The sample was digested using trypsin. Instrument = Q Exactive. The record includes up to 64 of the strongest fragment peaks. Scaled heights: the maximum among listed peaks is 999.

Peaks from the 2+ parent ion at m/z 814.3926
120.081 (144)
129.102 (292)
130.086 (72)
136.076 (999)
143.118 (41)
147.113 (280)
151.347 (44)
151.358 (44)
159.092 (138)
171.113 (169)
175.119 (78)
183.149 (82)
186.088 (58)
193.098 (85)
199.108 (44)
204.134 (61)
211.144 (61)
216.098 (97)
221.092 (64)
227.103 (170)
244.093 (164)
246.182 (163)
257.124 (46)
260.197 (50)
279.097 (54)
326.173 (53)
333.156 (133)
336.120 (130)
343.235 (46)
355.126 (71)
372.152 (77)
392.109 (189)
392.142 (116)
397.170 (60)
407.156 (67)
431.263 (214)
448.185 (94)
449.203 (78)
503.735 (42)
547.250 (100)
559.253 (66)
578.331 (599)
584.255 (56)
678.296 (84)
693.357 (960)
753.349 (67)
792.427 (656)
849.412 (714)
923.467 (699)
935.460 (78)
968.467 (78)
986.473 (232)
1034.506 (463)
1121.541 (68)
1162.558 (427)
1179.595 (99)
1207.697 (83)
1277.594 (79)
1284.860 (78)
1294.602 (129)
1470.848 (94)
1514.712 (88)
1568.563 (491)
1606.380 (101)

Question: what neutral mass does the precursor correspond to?
1626.771 Da, where the mass equals 2 times (m/z − 1.00728).

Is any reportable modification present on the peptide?
No, nothing to report.

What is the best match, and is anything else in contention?
IGYDQQMVDFGQVK, probability 0.99

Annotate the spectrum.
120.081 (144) imm. F
129.102 (292) y1-H2O
130.086 (72) y1-NH3
136.076 (999) imm. Y
143.118 (41) a2
147.113 (280) y1
151.347 (44) none
151.358 (44) none
159.092 (138) none
171.113 (169) b2
175.119 (78) none
183.149 (82) none
186.088 (58) int GQ
193.098 (85) int GY-CO
199.108 (44) none
204.134 (61) none
211.144 (61) none
216.098 (97) int DQ-CO
221.092 (64) int GY
227.103 (170) none
244.093 (164) int DQ
246.182 (163) y2
257.124 (46) int QQ
260.197 (50) none
279.097 (54) int YD
326.173 (53) none
333.156 (133) int FGQ
336.120 (130) int GYD
343.235 (46) none
355.126 (71) none
372.152 (77) int DQQ
392.109 (189) none
392.142 (116) none
397.170 (60) none
407.156 (67) int YDQ
431.263 (214) y4
448.185 (94) int DFGQ
449.203 (78) b4
503.735 (42) none
547.250 (100) none
559.253 (66) b5-H2O
578.331 (599) y5
584.255 (56) none
678.296 (84) none
693.357 (960) y6
753.349 (67) none
792.427 (656) y7
849.412 (714) none
923.467 (699) y8
935.460 (78) none
968.467 (78) none
986.473 (232) none
1034.506 (463) y9-NH3
1121.541 (68) none
1162.558 (427) y10-NH3
1179.595 (99) y10
1207.697 (83) none
1277.594 (79) y11-NH3
1284.860 (78) none
1294.602 (129) y11
1470.848 (94) none
1514.712 (88) none
1568.563 (491) none
1606.380 (101) none

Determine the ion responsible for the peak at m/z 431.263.
Ion: y4. m/z: 431.263. Corresponds to the last 4 residues (GQVK), charge 1+.

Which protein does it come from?
(R)-2-hydroxyglutaryl-CoA dehydratase subunit beta (hgdB, A0A0B7GRP3, Treponema phagedenis), residues 354 to 367.

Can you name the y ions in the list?
y1, y2, y4, y5, y6, y7, y8, y10 and y11.